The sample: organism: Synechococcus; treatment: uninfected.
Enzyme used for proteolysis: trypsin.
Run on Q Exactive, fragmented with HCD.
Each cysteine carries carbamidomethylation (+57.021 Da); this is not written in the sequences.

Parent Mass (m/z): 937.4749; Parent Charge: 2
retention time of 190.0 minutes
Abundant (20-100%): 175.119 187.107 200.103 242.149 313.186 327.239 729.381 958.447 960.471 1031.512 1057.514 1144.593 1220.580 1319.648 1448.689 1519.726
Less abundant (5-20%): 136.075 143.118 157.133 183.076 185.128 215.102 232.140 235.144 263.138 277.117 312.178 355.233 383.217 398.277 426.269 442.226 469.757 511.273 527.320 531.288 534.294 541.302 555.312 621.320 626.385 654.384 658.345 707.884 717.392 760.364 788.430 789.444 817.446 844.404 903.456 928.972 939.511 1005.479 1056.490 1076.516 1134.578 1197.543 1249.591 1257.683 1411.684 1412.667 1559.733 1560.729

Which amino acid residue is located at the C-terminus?
The residue is arginine (R).

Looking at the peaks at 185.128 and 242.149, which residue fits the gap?
The gap amounts to 57.021; the matching residue is glycine (G) at residue mass 57.021.

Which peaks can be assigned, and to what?
ion	m/z
y1	175.119
y2	312.178
y3	383.217
y5	511.273
y6	658.345
y7	729.381
y8	844.404
y9	958.447
y10	1057.514
y11	1220.580
y12	1319.648
y13	1448.689
y14	1519.726
y14(2+)	760.364
b2	185.128
b3	242.149
b4	355.233
b5	426.269
b6	555.312
b7	654.384
b8	817.446
a2	157.133
a4	327.239
a5	398.277
a6	527.320
a7	626.385
a8	789.444
parent-NH3(2+)	928.972
int. GAA	200.103
int. VY-CO	235.144
int. VY	263.138
int. AGLA	313.186
immonium Y	136.075

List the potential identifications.
LAGLAEVYVNDAFGAAHR (prob. 90%)

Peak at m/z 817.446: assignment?
m/z 817.446 is labelled b8, which refers to the first 8 residues (LAGLAEVY), charge 1+.